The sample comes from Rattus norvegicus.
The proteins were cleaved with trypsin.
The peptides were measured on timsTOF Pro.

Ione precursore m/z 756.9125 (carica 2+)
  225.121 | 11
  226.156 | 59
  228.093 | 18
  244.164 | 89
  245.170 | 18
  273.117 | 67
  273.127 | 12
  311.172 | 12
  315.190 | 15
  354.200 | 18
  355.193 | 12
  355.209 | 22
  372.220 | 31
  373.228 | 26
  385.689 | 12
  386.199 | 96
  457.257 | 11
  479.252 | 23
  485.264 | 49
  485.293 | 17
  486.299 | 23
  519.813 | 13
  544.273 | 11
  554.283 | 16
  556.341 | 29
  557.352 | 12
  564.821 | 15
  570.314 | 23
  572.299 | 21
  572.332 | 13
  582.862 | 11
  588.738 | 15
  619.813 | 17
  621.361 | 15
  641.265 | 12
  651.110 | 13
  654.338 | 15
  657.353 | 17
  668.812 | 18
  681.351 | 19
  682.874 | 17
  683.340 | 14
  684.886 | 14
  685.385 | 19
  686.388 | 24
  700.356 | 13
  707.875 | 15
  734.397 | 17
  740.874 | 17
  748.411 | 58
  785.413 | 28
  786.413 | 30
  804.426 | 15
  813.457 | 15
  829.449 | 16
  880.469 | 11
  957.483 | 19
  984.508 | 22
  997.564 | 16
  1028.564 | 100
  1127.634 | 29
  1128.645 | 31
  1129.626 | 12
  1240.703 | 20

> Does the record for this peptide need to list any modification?
Yes. Modification list: carbamidomethylation on the N-terminus.

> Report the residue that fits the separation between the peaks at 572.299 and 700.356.
Between the peaks lies a gap of 128.057, matching glutamine (Q), for which the residue mass is 128.059.

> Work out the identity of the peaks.
y2 +PK = 244.16 | y3 +Q = 372.22 | y5 +AI = 556.34 | y6 +E = 685.39 | y9 +SQK = 1028.56 | y10 +V = 1127.63 | y11 +L = 1240.70 | y12 2+ +Q = 684.89 | b2 +(cam)-SQ = 273.12 | b3 +L = 386.20 | b4 +V = 485.26 | b5 +S = 572.30 | b6 +Q = 700.36 | b8 +KE = 957.48 | b8 2+ = 479.25 | y3-NH3 = 355.19 | b5-H2O = 554.28 | b6-NH3 = 683.34 | parent-NH3 2+ = 748.41 | y10 isotope = 1128.65

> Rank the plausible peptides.
#1 (cam)-SQLVSQKEAIQPK [probable]

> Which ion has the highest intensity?
m/z 1028.564, ion y9, the last 9 residues (SQKEAIQPK), charge 1+.

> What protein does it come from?
Unconventional myosin-Va (Myo5a, Q9QYF3), residues 1271 to 1283.

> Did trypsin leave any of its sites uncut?
The chain stayed uncut after K7, which makes 1.

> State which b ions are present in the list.
b2, b3, b4, b5, b6 and b8.